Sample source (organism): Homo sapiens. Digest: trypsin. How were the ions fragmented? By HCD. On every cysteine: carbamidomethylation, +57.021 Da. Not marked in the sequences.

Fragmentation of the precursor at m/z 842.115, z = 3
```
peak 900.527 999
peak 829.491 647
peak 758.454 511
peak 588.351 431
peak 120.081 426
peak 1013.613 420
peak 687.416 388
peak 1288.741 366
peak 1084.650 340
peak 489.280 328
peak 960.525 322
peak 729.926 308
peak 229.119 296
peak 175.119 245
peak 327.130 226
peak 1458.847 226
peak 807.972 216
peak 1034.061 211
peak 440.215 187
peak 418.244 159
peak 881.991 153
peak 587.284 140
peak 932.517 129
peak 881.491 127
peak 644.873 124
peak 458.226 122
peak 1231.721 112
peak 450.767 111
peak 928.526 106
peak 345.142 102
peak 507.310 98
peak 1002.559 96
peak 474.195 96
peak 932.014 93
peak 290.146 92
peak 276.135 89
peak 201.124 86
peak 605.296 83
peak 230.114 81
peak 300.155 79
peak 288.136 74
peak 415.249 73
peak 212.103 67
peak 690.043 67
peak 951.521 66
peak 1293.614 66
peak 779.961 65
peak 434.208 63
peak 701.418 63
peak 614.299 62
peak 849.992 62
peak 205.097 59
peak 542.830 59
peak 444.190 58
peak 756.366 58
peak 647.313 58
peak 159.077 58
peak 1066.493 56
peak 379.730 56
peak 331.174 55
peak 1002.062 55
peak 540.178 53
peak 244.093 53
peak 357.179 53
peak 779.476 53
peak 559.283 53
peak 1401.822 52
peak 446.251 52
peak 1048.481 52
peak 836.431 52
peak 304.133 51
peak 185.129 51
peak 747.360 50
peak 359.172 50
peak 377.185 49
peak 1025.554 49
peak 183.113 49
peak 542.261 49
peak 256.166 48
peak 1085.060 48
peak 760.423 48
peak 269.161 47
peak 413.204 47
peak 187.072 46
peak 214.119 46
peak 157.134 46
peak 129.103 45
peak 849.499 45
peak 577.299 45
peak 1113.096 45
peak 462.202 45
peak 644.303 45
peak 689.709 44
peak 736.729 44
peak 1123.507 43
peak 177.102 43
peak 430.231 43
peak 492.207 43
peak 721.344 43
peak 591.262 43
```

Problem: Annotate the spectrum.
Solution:
m/z 175.119: y1
m/z 290.146: y2
m/z 418.244: y3
m/z 489.280: y4
m/z 588.351: y5
m/z 687.416: y6
m/z 758.454: y7
m/z 379.730: y7(2+)
m/z 829.491: y8
m/z 415.249: y8(2+)
m/z 900.527: y9
m/z 450.767: y9(2+)
m/z 1013.613: y10
m/z 507.310: y10(2+)
m/z 1084.650: y11
m/z 542.830: y11(2+)
m/z 1231.721: y12
m/z 1288.741: y13
m/z 644.873: y13(2+)
m/z 1401.822: y14
m/z 701.418: y14(2+)
m/z 1458.847: y15
m/z 729.926: y15(2+)
m/z 807.972: y17(2+)
m/z 881.491: y18(2+)
m/z 932.014: y19(2+)
m/z 960.525: y20(2+)
m/z 1034.061: y21(2+)
m/z 1113.096: y23(2+)
m/z 229.119: b2
m/z 300.155: b3
m/z 357.179: b4
m/z 458.226: b5
m/z 605.296: b6
m/z 1066.493: b11
m/z 1123.507: b12
m/z 1293.614: b14
m/z 928.526: y20-CH4SO(2+)
m/z 951.521: y20-H2O(2+)
m/z 1002.062: y21-CH4SO(2+)
m/z 1025.554: y21-NH3(2+)
m/z 440.215: b5-H2O
m/z 587.284: b6-H2O
m/z 644.303: b7-H2O
m/z 1048.481: b11-H2O
m/z 201.124: a2
m/z 430.231: a5
m/z 577.299: a6
m/z 836.431: parent-NH3(3+)
m/z 157.134: int AI-CO
m/z 159.077: int GT
m/z 177.102: int FG-CO
m/z 185.129: int AI
m/z 187.072: int DA
m/z 205.097: int FG
m/z 212.103: int AGT-H2O
m/z 214.119: int GVG
m/z 230.114: int AGT
m/z 244.093: int DAG
m/z 256.166: int AIA
m/z 276.135: int GFA
m/z 304.133: int M[Oxidation]GV
m/z 345.142: int DAGT
m/z 377.185: int AGTF
m/z 120.081: immonium F
m/z 881.991: y18(2+)+i
m/z 932.517: y19(2+)+i
m/z 1002.559: y21-CH4SO(2+)+i

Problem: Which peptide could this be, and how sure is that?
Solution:
* LDAGTFGTM[Oxidation]GVGLGFAIAAAVVAKDR, probability 99%

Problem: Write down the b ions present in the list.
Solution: b2, b3, b4, b5, b6, b11, b12 and b14.

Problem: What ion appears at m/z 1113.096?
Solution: The annotation at m/z 1113.096 is y23(2+), which stands for the last 23 residues (GTFGTMGVGLGFAIAAAVVAKDR), charge 2+.